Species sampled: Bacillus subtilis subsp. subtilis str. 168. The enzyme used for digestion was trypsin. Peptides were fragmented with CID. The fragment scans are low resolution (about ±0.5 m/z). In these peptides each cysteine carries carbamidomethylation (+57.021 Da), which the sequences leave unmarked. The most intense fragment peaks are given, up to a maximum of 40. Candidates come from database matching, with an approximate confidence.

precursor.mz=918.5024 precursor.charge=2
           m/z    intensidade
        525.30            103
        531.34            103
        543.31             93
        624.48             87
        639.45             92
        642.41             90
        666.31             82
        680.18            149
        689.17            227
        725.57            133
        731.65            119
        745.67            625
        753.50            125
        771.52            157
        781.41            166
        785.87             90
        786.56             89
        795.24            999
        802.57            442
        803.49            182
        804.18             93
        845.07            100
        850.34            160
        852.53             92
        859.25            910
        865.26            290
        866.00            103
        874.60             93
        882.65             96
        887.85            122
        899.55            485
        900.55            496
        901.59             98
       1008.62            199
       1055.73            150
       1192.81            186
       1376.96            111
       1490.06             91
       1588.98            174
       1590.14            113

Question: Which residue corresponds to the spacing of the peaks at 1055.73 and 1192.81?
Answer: The residue mass of histidine (H) is 137.06, which matches the gap of 137.08.

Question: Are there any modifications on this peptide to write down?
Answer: No.

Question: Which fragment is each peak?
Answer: {"y7": 731.65, "y10 +ARP": 1055.73, "y11 +H": 1192.81, "y14^2 +SGI": 725.57, "b6": 531.34, "b8 +IH": 781.41, "b9 +A": 852.53, "b10 +R": 1008.62, "b13^2 +PAT": 639.45, "b14 +V": 1376.96, "b14^2": 689.17, "b15^2 +L": 745.67, "b16 +V": 1588.98, "b16^2": 795.24, "b17^2 +Q": 859.25, "y6-H2O": 642.41, "a8": 753.50, "b16 13C": 1590.14}

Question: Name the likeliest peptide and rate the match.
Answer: VTADSGIHARPATVLVQT, probability 99%

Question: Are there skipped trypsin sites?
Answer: None.

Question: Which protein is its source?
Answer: Phosphocarrier protein HPr (ptsH, P08877), residues 8 to 25.

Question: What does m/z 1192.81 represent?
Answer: m/z 1192.81 is identified as y11, representing the last 11 residues (HARPATVLVQT), charge 1+.